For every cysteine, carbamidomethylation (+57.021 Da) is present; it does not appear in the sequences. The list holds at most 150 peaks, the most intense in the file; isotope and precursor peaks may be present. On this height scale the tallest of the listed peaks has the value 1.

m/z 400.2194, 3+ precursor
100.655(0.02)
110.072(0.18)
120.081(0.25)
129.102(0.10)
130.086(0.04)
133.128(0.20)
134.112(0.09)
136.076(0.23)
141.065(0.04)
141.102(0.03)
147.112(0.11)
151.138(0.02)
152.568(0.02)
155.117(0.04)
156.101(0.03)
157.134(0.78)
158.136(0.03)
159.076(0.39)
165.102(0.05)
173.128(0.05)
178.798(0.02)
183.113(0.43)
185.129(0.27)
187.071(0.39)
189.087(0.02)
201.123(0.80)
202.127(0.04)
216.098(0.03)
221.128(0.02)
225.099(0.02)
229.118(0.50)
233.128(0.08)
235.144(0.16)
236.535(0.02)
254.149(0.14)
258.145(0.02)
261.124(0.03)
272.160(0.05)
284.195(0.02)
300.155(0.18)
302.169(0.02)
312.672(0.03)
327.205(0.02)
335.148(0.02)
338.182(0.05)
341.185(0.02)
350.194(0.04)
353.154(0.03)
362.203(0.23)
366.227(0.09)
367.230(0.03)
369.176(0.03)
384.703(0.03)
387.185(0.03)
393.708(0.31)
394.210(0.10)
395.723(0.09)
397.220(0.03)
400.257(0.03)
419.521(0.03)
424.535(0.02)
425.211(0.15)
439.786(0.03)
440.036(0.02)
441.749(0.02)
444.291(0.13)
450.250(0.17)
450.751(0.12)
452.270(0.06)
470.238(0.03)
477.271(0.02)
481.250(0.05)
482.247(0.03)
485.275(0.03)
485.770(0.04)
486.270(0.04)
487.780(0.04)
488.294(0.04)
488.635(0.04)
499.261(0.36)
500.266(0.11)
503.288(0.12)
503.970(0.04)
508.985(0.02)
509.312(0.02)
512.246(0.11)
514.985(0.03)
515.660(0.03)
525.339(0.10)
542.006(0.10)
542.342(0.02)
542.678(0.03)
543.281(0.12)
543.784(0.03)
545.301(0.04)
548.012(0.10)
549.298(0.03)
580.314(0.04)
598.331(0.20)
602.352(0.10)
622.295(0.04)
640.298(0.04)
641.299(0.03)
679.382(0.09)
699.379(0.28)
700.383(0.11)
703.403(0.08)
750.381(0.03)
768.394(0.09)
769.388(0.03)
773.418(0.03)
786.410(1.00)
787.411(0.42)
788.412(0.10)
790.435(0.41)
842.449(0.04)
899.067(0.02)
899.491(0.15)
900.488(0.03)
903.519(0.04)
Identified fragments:
147.112 → y1
362.203 → y3
499.261 → y4
598.331 → y5
699.379 → y6
350.194 → y6 2+
786.410 → y7
393.708 → y7 2+
899.491 → y8
450.250 → y8 2+
485.770 → y9 2+
543.281 → y10 2+
229.118 → b2
300.155 → b3
129.102 → y1-H2O
130.086 → y1-NH3
258.145 → y2-NH3
481.250 → y4-H2O
580.314 → y5-H2O
341.185 → y6-H2O 2+
768.394 → y7-H2O
384.703 → y7-H2O 2+
201.123 → a2
272.160 → a3
157.134 → int AL-CO
159.076 → int DA-CO
185.129 → int AL
187.071 → int DA
189.087 → int ST
216.098 → int SQ
225.099 → int HS
302.169 → int LST
335.148 → int HSQ-H2O
338.182 → int TVH
353.154 → int HSQ
387.185 → int DALS
425.211 → int STVH
110.072 → immonium H
158.136 → int AL-CO iso1
202.127 → a2 iso1
394.210 → y7 2+ iso1
450.751 → y8 2+ iso1
486.270 → y9 2+ iso1
500.266 → y4 iso1
543.784 → y10 2+ iso1
700.383 → y6 iso1
787.411 → y7 iso1
788.412 → y7 iso2
900.488 → y8 iso1
Leading candidate: LDALSTVHSQK
Confidence: 99%
Close rivals: none
Modified residues: none
Molecular formula: C51H87N15O18
Mass error: +0.8 ppm
Share of listed intensity explained: 64%
Protein: Ribosome biogenesis protein BMS1 homolog (BMS1, Q14692)
Protein's organism: Homo sapiens
Observed mass: 1197.636 Da
Order not fixed by the main ion series: S9-Q10

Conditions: Taxon: Homo sapiens. The sample: extract: whole proteome; method: triplex SILAC (light/medium/heavy), basic reversed-phase fractionation, Q Exactive; silac mix: light DMSO, medium lenalidomide 1 uM, heavy lenalidomide 10 uM; fraction: 01. MS/MS fragmentation: HCD.